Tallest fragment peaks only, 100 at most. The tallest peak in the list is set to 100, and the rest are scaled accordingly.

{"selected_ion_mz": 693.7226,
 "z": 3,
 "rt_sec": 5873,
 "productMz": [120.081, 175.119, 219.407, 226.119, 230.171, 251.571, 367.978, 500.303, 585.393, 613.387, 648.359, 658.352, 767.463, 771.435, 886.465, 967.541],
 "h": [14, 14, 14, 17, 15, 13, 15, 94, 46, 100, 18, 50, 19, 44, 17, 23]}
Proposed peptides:
1) (tmt)-GVNLPGAELLDLPAVSER: 90%
Calculated monoisotopic mass: 2078.1575 Da
Mass error: -5.5 ppm
Bonds covered: 8 of 17
Source protein: Pyruvate kinase (pklr, Q7SXK3)
Measured neutral mass: 2078.146 Da
Residues the ladder does not order: G1-N3, P5-G6, A7-E8, P13-E17
Matched peaks: 175.119 (y1) | 226.119 (internal-PGA) | 230.171 (tag ion) | 500.303 (b3) | 585.393 (a4) | 613.387 (b4) | 658.352 (y6) | 767.463 (b6) | 771.435 (y7) | 886.465 (y8) | 967.541 (b8)

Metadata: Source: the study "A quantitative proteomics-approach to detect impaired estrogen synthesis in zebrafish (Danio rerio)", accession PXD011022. Biological source: Danio rerio. The sample: material: testis; time: 21 days exposure. Proteins were cut into peptides with trypsin. The peptides were measured on Q Exactive.